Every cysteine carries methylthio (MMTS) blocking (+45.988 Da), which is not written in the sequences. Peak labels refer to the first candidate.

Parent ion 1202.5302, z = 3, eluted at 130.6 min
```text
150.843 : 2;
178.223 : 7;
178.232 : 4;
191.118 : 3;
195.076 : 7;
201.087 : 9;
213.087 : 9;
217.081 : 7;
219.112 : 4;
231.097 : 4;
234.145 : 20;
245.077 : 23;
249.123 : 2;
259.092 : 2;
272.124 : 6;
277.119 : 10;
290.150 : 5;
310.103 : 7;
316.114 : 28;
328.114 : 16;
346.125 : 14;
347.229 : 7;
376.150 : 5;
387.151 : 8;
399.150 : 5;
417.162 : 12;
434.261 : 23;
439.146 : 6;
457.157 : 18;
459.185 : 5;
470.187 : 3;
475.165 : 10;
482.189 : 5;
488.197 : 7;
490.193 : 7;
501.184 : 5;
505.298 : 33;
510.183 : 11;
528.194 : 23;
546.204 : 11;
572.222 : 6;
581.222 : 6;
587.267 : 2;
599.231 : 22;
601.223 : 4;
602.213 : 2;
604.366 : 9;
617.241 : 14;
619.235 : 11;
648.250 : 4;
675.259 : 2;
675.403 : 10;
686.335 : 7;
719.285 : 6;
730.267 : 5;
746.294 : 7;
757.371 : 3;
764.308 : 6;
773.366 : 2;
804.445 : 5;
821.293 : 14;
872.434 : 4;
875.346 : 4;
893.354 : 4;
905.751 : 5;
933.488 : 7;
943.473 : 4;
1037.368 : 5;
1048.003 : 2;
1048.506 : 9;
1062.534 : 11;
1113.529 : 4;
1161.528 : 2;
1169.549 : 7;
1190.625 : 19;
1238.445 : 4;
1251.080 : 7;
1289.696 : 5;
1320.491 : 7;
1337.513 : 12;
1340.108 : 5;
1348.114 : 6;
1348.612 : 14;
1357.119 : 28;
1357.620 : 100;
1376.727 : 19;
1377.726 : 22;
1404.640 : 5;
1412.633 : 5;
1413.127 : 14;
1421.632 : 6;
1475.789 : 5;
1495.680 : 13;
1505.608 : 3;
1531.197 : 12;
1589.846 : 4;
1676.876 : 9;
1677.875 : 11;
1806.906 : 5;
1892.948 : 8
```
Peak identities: 234.145 y2; 347.229 y3; 434.261 y4; 505.298 y5; 604.366 y6; 675.403 y7; 804.445 y8; 933.488 y9; 1062.534 y10; 1190.625 y11; 1289.696 y12; 1376.727 y13; 1475.789 y14; 1589.846 y15; 1676.876 y16; 1892.948 y18; 1048.003 y20^2; 1169.549 y22^2; 1251.080 y23^2; 1357.119 y25^2; 1421.632 y26^2; 231.097 b2; 346.125 b3; 475.165 b4; 546.204 b5; 617.241 b6; 764.308 b7; 893.354 b8; 1348.114 y25-H2O^2; 1348.612 y25-NH3^2; 1412.633 y26-H2O^2; 1413.127 y26-NH3^2; 213.087 b2-H2O; 328.114 b3-H2O; 457.157 b4-H2O; 528.194 b5-H2O; 599.231 b6-H2O; 746.294 b7-H2O; 875.346 b8-H2O; 191.118 int(AF-CO); 201.087 int(EA); 217.081 int(TD); 219.112 int(AF); 245.077 int(DE); 249.123 int(FE-CO); 259.092 int(EE); 272.124 int(EAA); 277.119 int(FE); 290.150 int(AAF); 316.114 int(DEA); 376.150 int(PDY); 387.151 int(DEAA); 417.162 int(TDEA); 490.193 int(PDYN); 619.235 int(PDYNE); 1377.726 y13+i; 1677.875 y16+i
Peptide: ETDEAAFEPDYNESDSESNVSVKEEEAVASISK
Posterior probability: 99%
PTMs: none | Elemental formula: C150H229N37O66 | Monoisotopic mass: 3604.5700 Da | Explained intensity: 65% | Bonds covered: 26 of 32 | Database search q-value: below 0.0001 | Source protein: E3 ubiquitin-protein ligase RBBP6 (Rbbp6, P97868) | Location: 1631-1663 | Organism: Mus musculus | Observed mass: 3604.569 Da | Order not fixed by the main ion series: E1-T2, P9-D10, N12-E13, S14-D15, S16-E17, S32-K33

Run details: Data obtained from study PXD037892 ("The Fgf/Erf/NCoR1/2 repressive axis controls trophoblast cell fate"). Sample: Mus musculus. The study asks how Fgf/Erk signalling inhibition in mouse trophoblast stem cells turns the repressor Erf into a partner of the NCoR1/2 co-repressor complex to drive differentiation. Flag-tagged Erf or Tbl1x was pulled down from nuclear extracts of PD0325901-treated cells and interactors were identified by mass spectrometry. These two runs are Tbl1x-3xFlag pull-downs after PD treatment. Conditions of this sample: strain: TSGFP trophoblast stem cell line; material: trophoblast stem cells; genotype: Tbl1x-3xFlag overexpression; treatment: PD0325901; dose: 3 µM; extract: anti-FLAG co-immunoprecipitation of nuclear extract, on-bead digest; method: Orbitrap Fusion Lumos. The proteins underwent trypsin digestion. Fragmented using HCD.